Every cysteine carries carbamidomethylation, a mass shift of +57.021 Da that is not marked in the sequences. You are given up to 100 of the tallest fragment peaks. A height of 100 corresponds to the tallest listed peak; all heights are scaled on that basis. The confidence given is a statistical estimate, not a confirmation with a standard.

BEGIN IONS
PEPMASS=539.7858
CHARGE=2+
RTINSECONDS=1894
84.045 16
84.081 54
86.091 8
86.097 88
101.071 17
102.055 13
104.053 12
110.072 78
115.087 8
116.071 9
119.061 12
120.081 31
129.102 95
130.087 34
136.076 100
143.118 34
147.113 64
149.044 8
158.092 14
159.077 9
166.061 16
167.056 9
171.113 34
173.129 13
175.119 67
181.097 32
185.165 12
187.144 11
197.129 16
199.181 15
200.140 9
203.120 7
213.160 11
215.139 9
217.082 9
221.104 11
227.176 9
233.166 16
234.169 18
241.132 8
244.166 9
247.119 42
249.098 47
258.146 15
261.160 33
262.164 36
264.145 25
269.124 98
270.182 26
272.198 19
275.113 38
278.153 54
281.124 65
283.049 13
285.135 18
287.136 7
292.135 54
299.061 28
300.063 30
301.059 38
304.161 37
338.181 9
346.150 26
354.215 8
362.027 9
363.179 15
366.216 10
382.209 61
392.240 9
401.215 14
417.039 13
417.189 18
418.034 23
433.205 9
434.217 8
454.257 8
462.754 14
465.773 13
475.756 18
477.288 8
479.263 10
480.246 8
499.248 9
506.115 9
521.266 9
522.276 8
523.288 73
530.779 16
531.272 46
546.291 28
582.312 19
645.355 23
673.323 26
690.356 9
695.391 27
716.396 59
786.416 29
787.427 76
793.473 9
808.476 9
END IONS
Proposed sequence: [+26.0157]-QHAAVLEER, probability 70%
Interpreted peaks: y1 (175.119), y2 (304.161), y3 (433.205), y4 (546.291), y5 (645.355), y6 (716.396), y7 (787.427), y8++ (462.754), b2 (292.135), b3 (363.179), b4 (434.217), y1-NH3 (158.092), y2-NH3 (287.136), b2-NH3 (275.113), b3-NH3 (346.150), b4-NH3 (417.189), a2 (264.145), precursor-H2O++ (530.779), precursor-NH3++ (531.272), immonium E-H2O (84.045), immonium L/I (86.097), immonium Q (101.071), immonium E (102.055), immonium H (110.072)

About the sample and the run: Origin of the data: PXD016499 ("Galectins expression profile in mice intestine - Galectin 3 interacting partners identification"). The sample under study is from Mus musculus. Experimental condition: strain: C57BL/6; material: jejunum enterocytes. Cleaved with trypsin. Fragmentation: HCD.